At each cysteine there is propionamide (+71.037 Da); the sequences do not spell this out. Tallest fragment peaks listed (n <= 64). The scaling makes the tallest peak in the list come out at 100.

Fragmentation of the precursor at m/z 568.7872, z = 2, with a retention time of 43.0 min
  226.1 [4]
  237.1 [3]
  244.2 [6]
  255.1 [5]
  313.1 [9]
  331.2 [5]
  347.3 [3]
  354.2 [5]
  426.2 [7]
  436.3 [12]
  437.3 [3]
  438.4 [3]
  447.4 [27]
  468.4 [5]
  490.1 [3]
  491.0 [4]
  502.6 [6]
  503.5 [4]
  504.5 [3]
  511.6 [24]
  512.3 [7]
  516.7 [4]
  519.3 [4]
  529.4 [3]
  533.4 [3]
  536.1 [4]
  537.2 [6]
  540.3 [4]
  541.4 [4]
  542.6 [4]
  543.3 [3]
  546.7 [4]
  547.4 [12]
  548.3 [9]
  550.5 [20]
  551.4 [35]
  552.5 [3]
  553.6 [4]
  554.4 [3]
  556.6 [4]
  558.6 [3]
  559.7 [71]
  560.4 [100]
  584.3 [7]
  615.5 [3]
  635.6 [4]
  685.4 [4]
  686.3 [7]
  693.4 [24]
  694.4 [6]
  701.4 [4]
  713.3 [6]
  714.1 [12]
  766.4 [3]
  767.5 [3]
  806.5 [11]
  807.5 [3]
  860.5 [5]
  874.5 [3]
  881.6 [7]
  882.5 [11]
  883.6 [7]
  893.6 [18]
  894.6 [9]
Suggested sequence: NESLKEFNR [0.98]
Modifications: none | Elemental formula: C48H77N15O17 | Calculated mass: 1135.5622 Da | Intensity explained: 38% | Cleavages seen: 4 of 8 | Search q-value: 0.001 | Organism: Clostridioides difficile | Precursor neutral mass: 1135.560 Da | Residues whose order the peaks leave open: N1-E2, K5-E6, F7-R9
Labelled peaks: 226.1 [b2-H2O+], 244.2 [b2+], 313.1 [b3-H2O+], 331.2 [b3+], 426.2 [b4-H2O+], 436.3 [y3+], 437.3 [y3+ M+1], 447.4 [y7++], 547.4 [y4-H2O+], 559.7 [precursor-H2O++], 693.4 [y5+], 694.4 [y5+ M+1], 701.4 [b6+], 806.5 [y6+], 807.5 [y6+ M+1], 893.6 [y7+], 894.6 [y7+ M+1]

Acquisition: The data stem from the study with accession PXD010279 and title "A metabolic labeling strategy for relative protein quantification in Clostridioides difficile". The biological material was derived from Clostridioides difficile 630. Conditions of this sample: strain: 630Δerm; material: cells; extract: cytosolic protein fraction; medium: brain heart infusion (BHI) complex medium; time: late exponential phase; internal standard: 15N-labelled cells grown on 15N-CDCM. The proteins had been digested by trypsin. The mass spectrometer used was LTQ Orbitrap Velos, with CID as the fragmentation method. The fragment scans are low resolution (about ±0.5 m/z).